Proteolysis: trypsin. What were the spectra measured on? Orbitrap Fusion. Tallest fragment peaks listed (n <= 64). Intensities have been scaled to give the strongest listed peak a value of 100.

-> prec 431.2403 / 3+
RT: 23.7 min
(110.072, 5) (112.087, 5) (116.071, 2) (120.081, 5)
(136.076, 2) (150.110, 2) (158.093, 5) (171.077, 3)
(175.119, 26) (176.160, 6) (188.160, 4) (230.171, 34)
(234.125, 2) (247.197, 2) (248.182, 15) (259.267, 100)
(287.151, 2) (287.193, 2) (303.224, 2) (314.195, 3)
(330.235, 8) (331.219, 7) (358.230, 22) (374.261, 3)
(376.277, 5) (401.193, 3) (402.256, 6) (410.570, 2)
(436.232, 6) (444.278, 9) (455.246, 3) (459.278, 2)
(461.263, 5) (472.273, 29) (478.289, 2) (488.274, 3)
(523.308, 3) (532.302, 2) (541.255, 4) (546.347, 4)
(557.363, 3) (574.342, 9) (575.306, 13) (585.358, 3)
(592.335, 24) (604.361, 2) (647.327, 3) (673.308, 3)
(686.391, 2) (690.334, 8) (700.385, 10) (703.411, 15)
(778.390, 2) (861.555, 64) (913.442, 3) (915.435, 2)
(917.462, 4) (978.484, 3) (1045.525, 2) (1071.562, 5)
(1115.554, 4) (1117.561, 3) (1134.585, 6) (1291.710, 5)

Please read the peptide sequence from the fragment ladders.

The 3+ precursor ion, m/z 431.2403, has neutral mass 1290.699 Da.

y ladder (C-terminus first), start = water + proton (19.018):
y1 175.119: +156.101 = R
y2 331.219: +156.100 = R
y3 478.289: +147.070 = F
y4 592.335: +114.046 = N
Last y ion to whole peptide (MH+): 699.37 = an unassigned stretch

Beginning at a proton (1.007), read the b ions from the N-terminus:
b1 358.230: +357.223 = Q with the terminal +229.16
b2 472.273: +114.043 = N
b3 585.358: +113.085 = L/I
b4 700.385: +115.027 = D

Peptide match (tmt)-QNIDNFRR; calc. mass 1290.700 Da. Telling L from I takes more than these masses.

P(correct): 99%
Identified fragments: 112.087: Imm-R-NH3 | 120.081: Imm-F | 158.093: y1-NH3 | 175.119: y1 | 230.171: tag ion | 314.195: y2-NH3 | 330.235: a1 | 331.219: y2 | 358.230: b1 | 444.278: a2 | 455.246: b2-NH3 | 461.263: y3-NH3 | 472.273: b2 | 478.289: y3 | 557.363: a3 | 575.306: y4-NH3 | 585.358: b3 | 592.335: y4 | 690.334: y5-NH3 | 700.385: b4 | 917.462: y7-NH3 | 1291.710: parent